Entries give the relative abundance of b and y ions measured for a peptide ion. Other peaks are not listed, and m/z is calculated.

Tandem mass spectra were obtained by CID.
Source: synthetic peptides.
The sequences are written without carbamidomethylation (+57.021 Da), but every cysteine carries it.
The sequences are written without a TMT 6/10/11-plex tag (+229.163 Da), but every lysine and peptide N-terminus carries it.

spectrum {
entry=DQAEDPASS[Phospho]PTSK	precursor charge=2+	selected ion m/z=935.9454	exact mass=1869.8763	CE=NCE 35
m/e  int  label
345.197  4  b1
376.276  3  y1
463.308  4  y2
473.256  2  b2
544.293  3  b3
564.355  1  y3
661.408  37  y4
673.335  8  b4
788.362  100  b5
828.407  1  y5
915.439  2  y6
956.452  6  b7
986.476  10  y7
1043.484  1  b8
1083.528  41  y8
1198.555  2  y9
}

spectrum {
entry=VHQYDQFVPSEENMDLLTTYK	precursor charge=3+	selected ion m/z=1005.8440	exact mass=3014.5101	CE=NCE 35
m/e  int  label
329.239  2  b1
376.276  15  y1
379.213  1  b4++
436.727  4  b5++
466.298  4  b2
500.756  21  b6++
539.339  24  y2
574.290  32  b7++
594.356  4  b3
623.825  13  b8++
640.387  25  y3
672.351  2  b9++
715.867  2  b10++
741.434  59  y4
757.419  5  b4
780.388  3  b11++
793.403  2  y11++
836.919  4  y12++
844.910  7  b12++
854.518  35  y5
872.446  14  b5
885.445  73  y13++
901.931  6  b13++
934.979  4  y14++
967.603  30  y6
1024.965  34  b15++
1072.543  7  y16++
1081.507  58  b16++
1082.630  35  y7
1130.056  6  y17++
1138.049  78  b17++
1147.573  13  b7
1188.573  19  b18++
1211.588  1  y18++
1213.670  8  y8
1239.096  9  b19++
1246.642  100  b8
1275.617  1  y19++
1320.628  4  b20++
1327.713  6  y9
1343.695  1  b9
1430.727  2  b10
1456.755  4  y10
1559.769  2  b11
1769.883  17  y13
}

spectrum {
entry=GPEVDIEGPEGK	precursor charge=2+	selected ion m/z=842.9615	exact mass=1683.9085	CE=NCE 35
m/e  int  label
287.192  3  b1
376.276  3  y1
433.297  22  y2
513.287  21  b3
562.340  1  y3
612.355  11  b4
659.393  16  y4
699.869  2  y11++
716.414  61  y5
727.382  100  b5
845.457  1  y6
958.541  56  y7
969.509  44  b7
1026.531  11  b8
1073.568  18  y8
1172.636  13  y9
1252.626  15  b10
1309.647  2  b11
1398.731  7  y11
}

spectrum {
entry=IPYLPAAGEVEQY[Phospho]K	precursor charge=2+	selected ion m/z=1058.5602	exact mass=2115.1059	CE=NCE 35
m/e  int  label
343.254  38  b1
376.276  63  y1
581.273  4  y7++
603.370  31  b3
616.792  1  y8++
619.305  14  y2
652.310  4  y9++
700.837  20  y10++
716.454  86  b4
747.364  7  y3
757.379  24  y11++
813.507  99  b5
838.910  12  y12++
876.407  8  y4
884.544  23  b6
887.437  53  y13++
955.581  25  b7
975.475  51  y5
1012.603  36  b8
1104.518  10  y6
1141.646  21  b9
1161.539  32  y7
1232.576  35  y8
1240.714  20  b10
1303.613  44  y9
1369.756  25  b11
1400.666  100  y10
1497.815  10  b12
1513.750  22  y11
1676.813  14  y12
1740.845  20  b13
1773.866  93  y13
}